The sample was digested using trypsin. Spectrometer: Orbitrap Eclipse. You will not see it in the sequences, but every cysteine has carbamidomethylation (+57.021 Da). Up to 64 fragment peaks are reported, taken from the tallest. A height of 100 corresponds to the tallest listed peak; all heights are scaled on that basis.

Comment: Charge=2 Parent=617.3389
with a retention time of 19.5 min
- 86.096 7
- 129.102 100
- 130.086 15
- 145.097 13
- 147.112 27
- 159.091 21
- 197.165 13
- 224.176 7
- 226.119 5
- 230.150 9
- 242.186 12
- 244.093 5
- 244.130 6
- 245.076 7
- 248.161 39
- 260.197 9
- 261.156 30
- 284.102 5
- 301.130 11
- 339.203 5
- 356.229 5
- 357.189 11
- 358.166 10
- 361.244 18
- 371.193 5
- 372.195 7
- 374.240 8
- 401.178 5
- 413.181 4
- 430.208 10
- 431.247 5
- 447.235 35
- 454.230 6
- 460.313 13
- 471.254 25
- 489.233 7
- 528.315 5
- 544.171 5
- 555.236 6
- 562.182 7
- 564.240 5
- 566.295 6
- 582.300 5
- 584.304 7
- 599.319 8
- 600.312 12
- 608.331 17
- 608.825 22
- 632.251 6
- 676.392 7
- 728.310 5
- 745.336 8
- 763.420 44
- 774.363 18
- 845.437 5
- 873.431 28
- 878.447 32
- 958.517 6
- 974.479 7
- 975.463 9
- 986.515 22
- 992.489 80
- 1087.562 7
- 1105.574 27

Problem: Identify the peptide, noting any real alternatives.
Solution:
1) KINN(+0.98)SSEVLTK (99%)

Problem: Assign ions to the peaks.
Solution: {"immonium L/I": 86.096, "y1-H2O": 129.102, "y1-NH3": 130.086, "y1": 147.112, "b2-H2O": 224.176, "y2-H2O": 230.150, "b2": 242.186, "y2": 248.161, "b3-NH3": 339.203, "b3": 356.229, "y3": 361.244, "b4-NH3": 454.230, "y4": 460.313, "b4": 471.254, "parent-H2O 2+": 608.331, "parent-NH3 2+": 608.825, "y6": 676.392, "y7": 763.420, "b7": 774.363, "a8": 845.437, "b8": 873.431, "y8": 878.447, "a9": 958.517, "y9-H2O": 974.479, "y9-NH3": 975.463, "b9": 986.515, "y9": 992.489, "b10": 1087.562, "y10": 1105.574}

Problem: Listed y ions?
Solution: y1, y2, y3, y4, y6, y7, y8, y9 and y10.

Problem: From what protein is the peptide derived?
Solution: Protein TIC 214 (ycf1, A0A0F6NG81, Pisum sativum), residues 1654 to 1664; number of other genes with the same peptide: 1.

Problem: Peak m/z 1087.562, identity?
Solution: You are looking at b10 at m/z 1087.562, which corresponds to the first 10 residues (KINNSSEVLT), charge 1+.

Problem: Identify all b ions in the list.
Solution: b2, b3, b4, b7, b8, b9 and b10.